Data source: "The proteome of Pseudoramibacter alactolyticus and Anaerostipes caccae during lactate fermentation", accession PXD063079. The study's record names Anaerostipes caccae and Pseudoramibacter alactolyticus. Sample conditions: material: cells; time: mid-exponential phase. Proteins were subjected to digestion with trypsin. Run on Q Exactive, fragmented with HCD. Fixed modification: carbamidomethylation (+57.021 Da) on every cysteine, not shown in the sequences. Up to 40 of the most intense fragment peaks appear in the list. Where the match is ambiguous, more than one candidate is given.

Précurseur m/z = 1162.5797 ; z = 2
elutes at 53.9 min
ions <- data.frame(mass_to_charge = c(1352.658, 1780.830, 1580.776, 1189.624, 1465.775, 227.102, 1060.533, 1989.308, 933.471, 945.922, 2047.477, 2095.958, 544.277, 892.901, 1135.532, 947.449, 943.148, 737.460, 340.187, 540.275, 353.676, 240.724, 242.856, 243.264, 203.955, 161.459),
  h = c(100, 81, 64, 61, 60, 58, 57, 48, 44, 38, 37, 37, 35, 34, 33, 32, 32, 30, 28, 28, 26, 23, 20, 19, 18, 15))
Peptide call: GFPEIAEDLYKQTQEEAISR
Confidence: good, 90%
Other candidates: none
Modified residues: none
Chemical formula: C102H158N26O36
Theoretical neutral mass: 2323.1332 Da
Backbone bonds with an ion: 7 of 19
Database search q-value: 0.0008
Protein: Pyruvate:ferredoxin oxidoreductase (nifJ, E6MEU9)
Peak annotations: {"227.102": "internal PE", "340.187": "internal PEI", "544.277": "b5+", "933.471": "y8+", "1060.533": "y18++", "1135.532": "b10+", "1189.624": "y10+", "1352.658": "y11+", "1465.775": "y12+", "1580.776": "y13+"}